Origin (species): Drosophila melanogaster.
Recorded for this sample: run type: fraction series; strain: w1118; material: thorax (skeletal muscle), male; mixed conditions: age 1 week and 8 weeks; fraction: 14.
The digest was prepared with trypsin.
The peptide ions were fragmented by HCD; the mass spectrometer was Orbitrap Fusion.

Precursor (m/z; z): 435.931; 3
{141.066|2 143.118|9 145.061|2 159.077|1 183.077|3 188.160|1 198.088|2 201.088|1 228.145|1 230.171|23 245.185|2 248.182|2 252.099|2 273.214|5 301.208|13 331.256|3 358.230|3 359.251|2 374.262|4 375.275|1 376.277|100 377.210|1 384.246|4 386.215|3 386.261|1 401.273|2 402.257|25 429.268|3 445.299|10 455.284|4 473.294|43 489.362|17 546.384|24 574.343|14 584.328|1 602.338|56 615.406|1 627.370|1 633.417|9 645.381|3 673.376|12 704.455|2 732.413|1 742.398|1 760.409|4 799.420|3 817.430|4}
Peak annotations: 141.066 (internal AS-H2O), 145.061 (internal SG), 159.077 (internal AS), 183.077 (internal AE-H2O), 201.088 (internal AE), 230.171 (intact tag), 245.185 (y2++), 273.214 (a1+), 301.208 (b1+), 359.251 (y1-NH3+), 374.262 (a2+), 376.277 (y1+), 384.246 (b2-H2O+), 402.257 (b2+), 445.299 (a3+), 455.284 (b3-H2O+), 473.294 (b3+), 489.362 (y2+), 546.384 (y3+), 574.343 (a4+), 584.328 (b4-H2O+), 602.338 (b4+), 615.406 (y4-H2O+), 633.417 (y4+), 645.381 (a5+), 673.376 (b5+), 704.455 (y5+), 732.413 (a6+), 742.398 (b6-H2O+), 760.409 (b6+), 799.420 (b7-H2O+), 817.430 (b7+)
Ranking:
1. [TMT6plex]-ATAEASGIK[TMT6plex]: 99%
Modifications: a TMT 6/10/11-plex tag on the N-terminus and a TMT 6/10/11-plex tag on K9
Monoisotopic mass: 1304.7706 Da
Share of listed intensity explained: 92%
Bonds covered: 8 of 8
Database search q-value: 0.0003
Protein's organism: Drosophila melanogaster
Order taken from the database: none